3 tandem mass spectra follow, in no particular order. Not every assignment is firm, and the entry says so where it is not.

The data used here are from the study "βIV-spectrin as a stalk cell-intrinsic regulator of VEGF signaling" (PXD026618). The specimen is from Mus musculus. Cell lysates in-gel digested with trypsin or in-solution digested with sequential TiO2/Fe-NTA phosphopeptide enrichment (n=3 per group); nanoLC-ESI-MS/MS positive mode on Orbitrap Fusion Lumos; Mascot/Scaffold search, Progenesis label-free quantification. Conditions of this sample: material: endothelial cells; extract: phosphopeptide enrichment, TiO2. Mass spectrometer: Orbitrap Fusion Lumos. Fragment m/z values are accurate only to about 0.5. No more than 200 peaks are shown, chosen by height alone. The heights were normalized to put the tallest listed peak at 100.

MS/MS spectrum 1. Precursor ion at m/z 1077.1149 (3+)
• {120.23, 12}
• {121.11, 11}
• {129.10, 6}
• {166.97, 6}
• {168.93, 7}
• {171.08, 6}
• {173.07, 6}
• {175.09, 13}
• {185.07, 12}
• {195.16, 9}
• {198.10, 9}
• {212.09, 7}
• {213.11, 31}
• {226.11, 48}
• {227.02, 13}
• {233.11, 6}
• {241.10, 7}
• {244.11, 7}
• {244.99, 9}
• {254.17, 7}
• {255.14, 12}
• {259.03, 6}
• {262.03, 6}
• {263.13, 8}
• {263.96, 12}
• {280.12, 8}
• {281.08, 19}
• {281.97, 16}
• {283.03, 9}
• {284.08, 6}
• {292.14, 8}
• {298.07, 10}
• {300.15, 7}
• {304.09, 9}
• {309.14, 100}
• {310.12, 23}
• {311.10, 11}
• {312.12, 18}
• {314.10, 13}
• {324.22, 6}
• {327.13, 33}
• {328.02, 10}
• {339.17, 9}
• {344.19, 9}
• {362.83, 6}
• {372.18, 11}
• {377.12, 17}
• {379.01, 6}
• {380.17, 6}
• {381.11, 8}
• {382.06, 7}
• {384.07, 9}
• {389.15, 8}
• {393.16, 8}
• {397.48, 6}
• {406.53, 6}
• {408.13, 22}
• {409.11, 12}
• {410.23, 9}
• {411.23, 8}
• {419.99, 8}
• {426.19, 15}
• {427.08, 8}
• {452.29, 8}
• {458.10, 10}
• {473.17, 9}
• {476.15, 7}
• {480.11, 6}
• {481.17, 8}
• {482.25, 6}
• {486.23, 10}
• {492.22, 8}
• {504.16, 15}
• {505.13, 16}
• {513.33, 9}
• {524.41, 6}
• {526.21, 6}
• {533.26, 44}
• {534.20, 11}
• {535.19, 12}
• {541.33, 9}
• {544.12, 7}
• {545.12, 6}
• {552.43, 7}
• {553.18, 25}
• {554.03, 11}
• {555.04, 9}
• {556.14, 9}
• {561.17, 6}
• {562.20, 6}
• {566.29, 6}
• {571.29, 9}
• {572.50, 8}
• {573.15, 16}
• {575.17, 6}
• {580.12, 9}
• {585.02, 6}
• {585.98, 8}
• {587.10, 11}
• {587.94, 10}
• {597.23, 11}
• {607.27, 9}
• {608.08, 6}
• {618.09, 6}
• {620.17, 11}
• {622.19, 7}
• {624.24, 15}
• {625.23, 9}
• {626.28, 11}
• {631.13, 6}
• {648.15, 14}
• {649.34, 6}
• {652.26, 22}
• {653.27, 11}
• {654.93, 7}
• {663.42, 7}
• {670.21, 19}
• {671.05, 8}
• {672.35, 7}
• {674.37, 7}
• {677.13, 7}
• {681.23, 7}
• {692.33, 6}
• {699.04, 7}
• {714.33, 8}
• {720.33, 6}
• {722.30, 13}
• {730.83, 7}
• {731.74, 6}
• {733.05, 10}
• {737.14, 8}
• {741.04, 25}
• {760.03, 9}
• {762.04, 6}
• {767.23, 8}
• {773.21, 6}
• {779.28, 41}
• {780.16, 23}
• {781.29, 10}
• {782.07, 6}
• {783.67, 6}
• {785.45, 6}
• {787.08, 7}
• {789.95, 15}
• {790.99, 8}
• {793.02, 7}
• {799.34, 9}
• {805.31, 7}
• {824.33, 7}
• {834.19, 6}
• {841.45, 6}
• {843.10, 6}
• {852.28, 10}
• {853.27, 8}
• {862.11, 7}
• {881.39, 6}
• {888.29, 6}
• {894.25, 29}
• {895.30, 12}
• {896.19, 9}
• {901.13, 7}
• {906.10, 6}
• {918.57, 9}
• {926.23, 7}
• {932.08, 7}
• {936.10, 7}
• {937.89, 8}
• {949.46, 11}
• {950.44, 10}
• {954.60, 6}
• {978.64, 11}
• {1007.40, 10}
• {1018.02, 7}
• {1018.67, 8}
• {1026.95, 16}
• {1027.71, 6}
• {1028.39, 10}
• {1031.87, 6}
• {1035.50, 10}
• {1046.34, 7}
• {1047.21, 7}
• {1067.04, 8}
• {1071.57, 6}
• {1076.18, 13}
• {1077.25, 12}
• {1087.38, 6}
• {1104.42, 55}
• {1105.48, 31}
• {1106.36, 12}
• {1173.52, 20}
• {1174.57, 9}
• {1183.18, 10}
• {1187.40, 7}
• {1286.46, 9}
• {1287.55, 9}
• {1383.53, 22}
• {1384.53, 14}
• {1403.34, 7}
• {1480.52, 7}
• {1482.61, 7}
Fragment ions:
y1 +R	175.09
y2 +E	304.09
y4 +TQ	533.26
y5 +D	648.15
y6 +M	779.28
y7 +D	894.25
y8 +I	1007.40
y8^2+	504.16
y9 +P	1104.42
y11 +LS(+79.97)	1384.53
y13^2+ +PP	789.95
b2 +DE	244.99
b6	670.21
b7 +P	767.23
y9-NH3	1087.38
y10-H3PO4	1173.52
y11-H3PO4	1286.46
y12-H3PO4	1383.53
y14-H3PO4^2+	824.33
b6-H2O	652.26
a3	314.10
y4 M+1	534.20
y5 M+1	649.34
b6-H2O M+1	653.27
b6 M+1	671.05
y6 M+1	780.16
y7 M+1	895.30
y9 M+1	1105.48
Peptide matches:
1) DEPQTVPDVPSFGDS(+79.97)PPLS(+79.97)PIDMDTQER, 70%
2) DEPQTVPDVPS(+79.97)FGDSPPLS(+79.97)PIDMDTQER, 25%
The peaks do not settle the modification site.

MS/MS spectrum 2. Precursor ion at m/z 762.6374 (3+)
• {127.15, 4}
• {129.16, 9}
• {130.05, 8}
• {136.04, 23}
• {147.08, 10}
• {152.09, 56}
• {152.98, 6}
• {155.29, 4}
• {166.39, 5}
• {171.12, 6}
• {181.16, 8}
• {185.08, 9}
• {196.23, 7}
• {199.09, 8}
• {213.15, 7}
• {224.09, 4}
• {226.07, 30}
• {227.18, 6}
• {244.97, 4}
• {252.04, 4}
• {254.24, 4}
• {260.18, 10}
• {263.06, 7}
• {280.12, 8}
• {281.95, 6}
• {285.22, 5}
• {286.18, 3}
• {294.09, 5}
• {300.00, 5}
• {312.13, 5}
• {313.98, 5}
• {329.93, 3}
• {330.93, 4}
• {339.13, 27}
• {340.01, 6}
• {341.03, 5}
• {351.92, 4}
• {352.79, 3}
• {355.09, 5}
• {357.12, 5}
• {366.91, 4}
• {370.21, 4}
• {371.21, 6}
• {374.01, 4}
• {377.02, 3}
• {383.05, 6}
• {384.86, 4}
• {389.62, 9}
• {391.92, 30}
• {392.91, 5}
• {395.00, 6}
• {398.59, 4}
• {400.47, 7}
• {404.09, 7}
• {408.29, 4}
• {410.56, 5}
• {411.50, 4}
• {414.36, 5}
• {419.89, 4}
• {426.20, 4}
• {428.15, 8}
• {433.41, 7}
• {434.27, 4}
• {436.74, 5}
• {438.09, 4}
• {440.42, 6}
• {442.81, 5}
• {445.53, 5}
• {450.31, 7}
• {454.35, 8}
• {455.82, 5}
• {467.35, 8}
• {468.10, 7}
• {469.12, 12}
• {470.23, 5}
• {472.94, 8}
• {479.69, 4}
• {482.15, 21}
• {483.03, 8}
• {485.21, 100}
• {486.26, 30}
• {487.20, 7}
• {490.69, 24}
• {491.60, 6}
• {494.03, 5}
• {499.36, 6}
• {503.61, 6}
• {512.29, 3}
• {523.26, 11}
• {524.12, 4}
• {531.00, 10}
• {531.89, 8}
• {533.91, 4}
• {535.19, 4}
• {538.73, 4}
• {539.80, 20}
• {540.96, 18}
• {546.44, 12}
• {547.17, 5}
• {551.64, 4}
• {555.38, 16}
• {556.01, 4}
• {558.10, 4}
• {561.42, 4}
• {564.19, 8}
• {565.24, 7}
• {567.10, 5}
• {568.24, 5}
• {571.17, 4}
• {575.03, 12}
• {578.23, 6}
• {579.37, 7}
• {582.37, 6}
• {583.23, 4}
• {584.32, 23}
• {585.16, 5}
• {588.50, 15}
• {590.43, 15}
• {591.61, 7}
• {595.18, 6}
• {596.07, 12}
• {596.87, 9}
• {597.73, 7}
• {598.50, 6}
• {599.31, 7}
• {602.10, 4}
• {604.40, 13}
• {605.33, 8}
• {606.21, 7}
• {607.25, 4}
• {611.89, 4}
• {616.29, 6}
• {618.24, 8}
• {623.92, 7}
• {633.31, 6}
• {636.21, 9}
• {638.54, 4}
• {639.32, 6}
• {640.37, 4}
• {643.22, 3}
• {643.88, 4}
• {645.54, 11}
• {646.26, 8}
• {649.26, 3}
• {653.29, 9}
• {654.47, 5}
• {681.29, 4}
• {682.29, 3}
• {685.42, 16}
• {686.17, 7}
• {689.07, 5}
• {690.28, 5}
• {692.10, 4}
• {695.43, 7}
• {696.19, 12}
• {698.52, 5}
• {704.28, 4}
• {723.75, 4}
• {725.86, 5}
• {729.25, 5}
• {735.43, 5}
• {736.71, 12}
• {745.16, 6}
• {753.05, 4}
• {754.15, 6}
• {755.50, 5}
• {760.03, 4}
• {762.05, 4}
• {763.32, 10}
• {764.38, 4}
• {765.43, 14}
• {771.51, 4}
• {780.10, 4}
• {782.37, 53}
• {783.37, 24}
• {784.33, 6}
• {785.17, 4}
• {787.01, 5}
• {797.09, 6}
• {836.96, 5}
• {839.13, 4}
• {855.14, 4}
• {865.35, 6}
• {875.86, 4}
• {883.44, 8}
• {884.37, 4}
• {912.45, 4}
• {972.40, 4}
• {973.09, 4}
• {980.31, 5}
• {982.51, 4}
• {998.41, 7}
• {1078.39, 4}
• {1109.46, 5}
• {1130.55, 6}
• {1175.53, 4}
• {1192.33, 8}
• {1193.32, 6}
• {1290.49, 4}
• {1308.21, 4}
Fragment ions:
y1 +K	147.08
y2 +L	260.18
y4 +PQ	485.21
y5 +V	584.32
y6 +T	685.42
y7 +P	782.37
y7^2+	391.92
y8 +T	883.44
b2 +KR	285.22
b5 +DS(+79.97)E	696.19
y7-NH3	765.43
y10-H2O^2+	555.38
b4-H3PO4	469.12
b10-H3PO4^2+	653.29
b4-H3PO4 M+1	470.23
y4 M+1	486.26
y5 M+1	585.16
y7 M+1	783.37
y8 M+1	884.37
Peptide matches:
1) KRDS(+79.97)ES(+79.97)ES(+79.97)DETPTVPQLK, 40%
2) KRDSES(+79.97)ES(+79.97)DET(+79.97)PTVPQLK, 30%
3) KRDS(+79.97)ES(+79.97)ESDET(+79.97)PTVPQLK, 15%
4) KRDS(+79.97)ESES(+79.97)DET(+79.97)PTVPQLK, 10%
The peaks do not settle the modification site.

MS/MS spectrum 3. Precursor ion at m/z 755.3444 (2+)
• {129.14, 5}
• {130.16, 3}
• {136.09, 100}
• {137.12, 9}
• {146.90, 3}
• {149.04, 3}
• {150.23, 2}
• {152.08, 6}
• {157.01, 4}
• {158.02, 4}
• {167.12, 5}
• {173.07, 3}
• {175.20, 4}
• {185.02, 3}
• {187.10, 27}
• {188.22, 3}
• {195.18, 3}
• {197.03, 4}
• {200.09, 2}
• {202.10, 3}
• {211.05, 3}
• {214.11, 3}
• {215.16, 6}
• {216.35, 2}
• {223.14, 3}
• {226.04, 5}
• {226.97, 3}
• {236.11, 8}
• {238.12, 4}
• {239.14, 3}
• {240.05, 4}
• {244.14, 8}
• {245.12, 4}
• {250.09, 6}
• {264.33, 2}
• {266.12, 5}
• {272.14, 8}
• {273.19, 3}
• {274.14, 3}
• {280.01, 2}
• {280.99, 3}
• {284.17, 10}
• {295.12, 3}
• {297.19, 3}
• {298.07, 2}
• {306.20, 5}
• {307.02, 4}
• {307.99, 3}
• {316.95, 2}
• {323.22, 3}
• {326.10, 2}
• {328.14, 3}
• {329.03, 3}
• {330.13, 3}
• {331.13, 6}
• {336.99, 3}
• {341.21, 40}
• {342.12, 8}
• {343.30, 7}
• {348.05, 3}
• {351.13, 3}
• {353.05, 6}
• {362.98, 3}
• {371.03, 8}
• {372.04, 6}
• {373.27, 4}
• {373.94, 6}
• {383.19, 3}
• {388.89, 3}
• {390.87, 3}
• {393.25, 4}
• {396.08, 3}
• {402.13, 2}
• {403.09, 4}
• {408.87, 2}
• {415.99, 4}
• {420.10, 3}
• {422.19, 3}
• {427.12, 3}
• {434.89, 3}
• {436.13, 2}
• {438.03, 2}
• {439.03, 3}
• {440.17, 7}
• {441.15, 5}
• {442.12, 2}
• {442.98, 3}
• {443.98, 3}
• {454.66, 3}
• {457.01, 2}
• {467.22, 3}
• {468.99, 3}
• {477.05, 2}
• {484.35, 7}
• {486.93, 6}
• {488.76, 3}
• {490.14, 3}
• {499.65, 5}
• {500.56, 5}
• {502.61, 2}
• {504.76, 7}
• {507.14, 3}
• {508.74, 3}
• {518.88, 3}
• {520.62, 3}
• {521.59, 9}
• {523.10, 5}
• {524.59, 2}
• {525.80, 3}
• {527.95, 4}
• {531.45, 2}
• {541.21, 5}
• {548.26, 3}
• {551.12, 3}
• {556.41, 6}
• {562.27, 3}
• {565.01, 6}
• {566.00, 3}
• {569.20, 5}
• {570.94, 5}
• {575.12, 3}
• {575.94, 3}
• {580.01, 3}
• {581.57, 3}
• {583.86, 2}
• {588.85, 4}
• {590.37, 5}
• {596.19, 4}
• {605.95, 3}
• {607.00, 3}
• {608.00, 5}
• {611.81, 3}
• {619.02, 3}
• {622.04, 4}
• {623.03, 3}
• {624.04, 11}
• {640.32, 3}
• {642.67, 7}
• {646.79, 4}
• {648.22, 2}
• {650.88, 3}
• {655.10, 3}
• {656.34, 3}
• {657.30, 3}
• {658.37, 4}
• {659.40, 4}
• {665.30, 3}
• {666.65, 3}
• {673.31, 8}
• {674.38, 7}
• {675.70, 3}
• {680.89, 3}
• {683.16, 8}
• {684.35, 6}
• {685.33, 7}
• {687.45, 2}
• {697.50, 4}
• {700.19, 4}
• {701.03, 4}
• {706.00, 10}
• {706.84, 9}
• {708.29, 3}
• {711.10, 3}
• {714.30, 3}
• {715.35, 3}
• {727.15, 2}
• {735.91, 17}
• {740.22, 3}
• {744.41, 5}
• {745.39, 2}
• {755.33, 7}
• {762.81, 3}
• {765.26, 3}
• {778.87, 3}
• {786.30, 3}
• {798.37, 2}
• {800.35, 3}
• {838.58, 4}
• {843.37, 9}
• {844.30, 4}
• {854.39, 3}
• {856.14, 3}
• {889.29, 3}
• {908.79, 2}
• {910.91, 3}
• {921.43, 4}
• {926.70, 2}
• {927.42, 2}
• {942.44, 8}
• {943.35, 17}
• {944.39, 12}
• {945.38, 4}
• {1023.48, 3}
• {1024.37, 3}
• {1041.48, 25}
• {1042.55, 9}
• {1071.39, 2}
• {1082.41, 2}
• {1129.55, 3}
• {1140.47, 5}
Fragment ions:
y2 +PK	244.14
y3 +P	341.21
y6 +ETN	685.33
y8 +GT	843.37
y9 +T	944.39
y10 +P	1041.48
y10^2+	521.59
b2 +TL	215.16
y10-H2O	1023.48
b3-H3PO4	284.17
b6-H3PO4	569.20
b11-H3PO4	1071.39
a2	187.10
y8 M+1	844.30
y9 M+1	945.38
y10 M+1	1042.55
Peptide matches:
1) TLS(+79.97)SPTGTETNPPK, 55%
2) TLSS(+79.97)PTGTETNPPK, 35%
3) T(+79.97)LSSPTGTETNPPK, 10%
The peaks do not settle the modification site.